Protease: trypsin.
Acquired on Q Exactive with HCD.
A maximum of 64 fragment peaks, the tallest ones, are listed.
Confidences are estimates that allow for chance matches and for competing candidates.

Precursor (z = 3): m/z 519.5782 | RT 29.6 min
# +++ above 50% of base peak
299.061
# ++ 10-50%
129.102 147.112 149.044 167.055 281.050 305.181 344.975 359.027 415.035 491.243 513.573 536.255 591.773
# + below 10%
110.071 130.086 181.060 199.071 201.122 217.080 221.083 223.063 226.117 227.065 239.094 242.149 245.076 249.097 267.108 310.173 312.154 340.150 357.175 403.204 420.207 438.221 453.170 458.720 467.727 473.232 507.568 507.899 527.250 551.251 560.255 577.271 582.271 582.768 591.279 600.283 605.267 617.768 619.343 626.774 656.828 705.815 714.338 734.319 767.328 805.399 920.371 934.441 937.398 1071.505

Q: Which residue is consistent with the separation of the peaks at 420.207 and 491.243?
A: A difference of 71.036 is observed; it matches alanine (A), residue mass 71.037.

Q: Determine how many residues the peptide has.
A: Number of residues: 14.

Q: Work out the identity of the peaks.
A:
147.112 y1
305.181 y3
420.207 y4
491.243 y5
619.343 y6
310.173 y6 2+
805.399 y8
403.204 y8 2+
934.441 y9
467.727 y9 2+
1071.505 y10
536.255 y10 2+
600.283 y11 2+
656.828 y12 2+
438.221 y12 3+
714.338 y13 2+
245.076 b2
626.774 b11 2+
705.815 b13 2+
129.102 y1-H2O
130.086 y1-NH3
473.232 y5-H2O
458.720 y9-H2O 2+
527.250 y10-H2O 2+
591.279 y11-H2O 2+
591.773 y11-NH3 2+
227.065 b2-H2O
340.150 b3-H2O
605.267 b5-H2O
920.371 b8-H2O
560.255 b10-H2O 2+
617.768 b11-H2O 2+
217.080 a2
513.573 parent-H2O 3+
242.149 internal IQ
249.097 internal HE-H2O
267.108 internal HE
357.175 internal DIQ
453.170 internal HEAD
110.071 Imm-H

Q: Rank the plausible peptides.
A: EDIQHEADKAN(deam)GTK
Estimated confidence: firm